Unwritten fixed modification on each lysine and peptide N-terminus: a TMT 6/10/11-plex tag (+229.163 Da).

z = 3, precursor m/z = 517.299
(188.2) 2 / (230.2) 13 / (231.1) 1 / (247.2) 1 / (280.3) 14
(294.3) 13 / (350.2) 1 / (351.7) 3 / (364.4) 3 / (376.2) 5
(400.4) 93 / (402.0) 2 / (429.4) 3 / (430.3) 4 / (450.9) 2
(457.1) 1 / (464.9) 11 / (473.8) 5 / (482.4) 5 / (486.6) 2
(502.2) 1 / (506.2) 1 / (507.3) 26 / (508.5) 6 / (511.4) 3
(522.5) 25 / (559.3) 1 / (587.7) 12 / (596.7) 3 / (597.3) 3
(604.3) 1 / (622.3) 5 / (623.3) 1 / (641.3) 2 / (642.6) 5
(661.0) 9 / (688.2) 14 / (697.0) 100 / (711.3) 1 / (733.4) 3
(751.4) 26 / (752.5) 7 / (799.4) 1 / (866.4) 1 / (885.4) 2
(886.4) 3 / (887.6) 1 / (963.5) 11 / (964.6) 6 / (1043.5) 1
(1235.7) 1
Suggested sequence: KPDEDMK
Estimated confidence: 0.99
Elemental formula: C59[13C]12H119N12[15N]3O20S; Calculated monoisotopic mass: 1548.8790 Da; Matched intensity: 54%; Cleavages seen: 6 of 6; Protein match: Nuclear pore complex protein Nup98-Nup96 (NUP98, P52948); Protein positions: 1207-1213; Protein's organism: Homo sapiens
Fragment assignments: 294.3: b1 2+, 400.4: b3 2+, 464.9: b4 2+, 482.4: y6 2+, 507.3: y2, 508.5: y2 iso1, 511.4: parent-H2O 3+, 522.5: b5 2+, 587.7: b6 2+, 622.3: y3, 623.3: y3 iso1, 733.4: y4-H2O, 751.4: y4, 752.5: y4 iso1, 866.4: y5, 963.5: y6, 964.6: y6 iso1

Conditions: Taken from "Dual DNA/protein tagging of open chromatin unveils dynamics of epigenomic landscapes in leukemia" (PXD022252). The analysed material came from Homo sapiens. Cleavage enzyme: trypsin. The measurements used LTQ Orbitrap as the mass spectrometer and CID for fragmentation. Fragment m/z values are accurate only to about 0.5.